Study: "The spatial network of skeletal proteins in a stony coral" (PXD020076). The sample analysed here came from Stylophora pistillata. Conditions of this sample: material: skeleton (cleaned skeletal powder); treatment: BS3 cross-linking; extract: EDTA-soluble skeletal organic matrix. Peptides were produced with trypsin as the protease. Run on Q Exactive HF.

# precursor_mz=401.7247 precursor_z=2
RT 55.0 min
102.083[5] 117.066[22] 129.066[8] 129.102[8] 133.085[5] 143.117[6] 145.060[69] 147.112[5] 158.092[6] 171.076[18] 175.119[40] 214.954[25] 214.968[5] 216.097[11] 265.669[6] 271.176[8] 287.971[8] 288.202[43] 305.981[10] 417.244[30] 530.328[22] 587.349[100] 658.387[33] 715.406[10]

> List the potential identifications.
SGAGLELR
Chance of being right: 99%

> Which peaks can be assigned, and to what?
y1 +R at 175.119, y2 +L at 288.202, y3 +E at 417.244, y4 +L at 530.328, y4^2 at 265.669, y5 +G at 587.349, y6 +A at 658.387, y7 +G at 715.406, b2 +SG at 145.060, b3 +A at 216.097, y1-NH3 at 158.092, y2-NH3 at 271.176, a2 at 117.066, GA internal at 129.066

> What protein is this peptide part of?
Stabilin-2 (STAB2, A0A2B4S9A7), residues 1576 to 1583.

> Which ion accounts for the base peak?
At m/z 587.349 the ion is y5, which denotes the last 5 residues (GLELR), charge 1+.

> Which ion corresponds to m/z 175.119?
The signal at m/z 175.119 corresponds to y1, namely the last residue (R), charge 1+.

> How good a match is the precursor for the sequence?
m/z (calc) = 401.7245; error = +0.5 ppm.